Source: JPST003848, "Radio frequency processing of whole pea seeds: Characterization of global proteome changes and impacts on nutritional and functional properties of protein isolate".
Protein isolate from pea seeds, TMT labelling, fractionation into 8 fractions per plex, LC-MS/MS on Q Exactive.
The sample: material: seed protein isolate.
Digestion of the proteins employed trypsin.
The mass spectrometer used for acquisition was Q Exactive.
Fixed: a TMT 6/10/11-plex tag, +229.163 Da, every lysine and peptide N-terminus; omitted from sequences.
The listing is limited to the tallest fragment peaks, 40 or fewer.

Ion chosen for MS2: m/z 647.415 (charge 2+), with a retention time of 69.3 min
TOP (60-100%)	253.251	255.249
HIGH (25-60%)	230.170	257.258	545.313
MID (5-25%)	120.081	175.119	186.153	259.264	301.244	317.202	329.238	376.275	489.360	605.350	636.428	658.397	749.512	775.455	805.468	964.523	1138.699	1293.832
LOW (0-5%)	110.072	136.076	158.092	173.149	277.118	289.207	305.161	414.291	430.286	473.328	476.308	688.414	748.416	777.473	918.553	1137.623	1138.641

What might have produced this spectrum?
1. SLDLFLK, very likely, 95%
2. SIDIFLK, long shot, 5%
The I/L forms fit the peaks equally well.

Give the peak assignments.
- 376.275: y1
- 489.360: y2
- 636.428: y3
- 749.512: y4
- 317.202: b1
- 430.286: b2
- 545.313: b3
- 658.397: b4
- 805.468: b5
- 918.553: b6
- 289.207: a1
- 777.473: a5
- 120.081: F immonium
- 230.170: cleaved tag
Probably co-isolated: VFEIGPVFR, 2+, precursor 646.88. Ions: y1 175.119, b2 476.308, b3 605.350, y6 688.414, b5 775.455, y8 964.523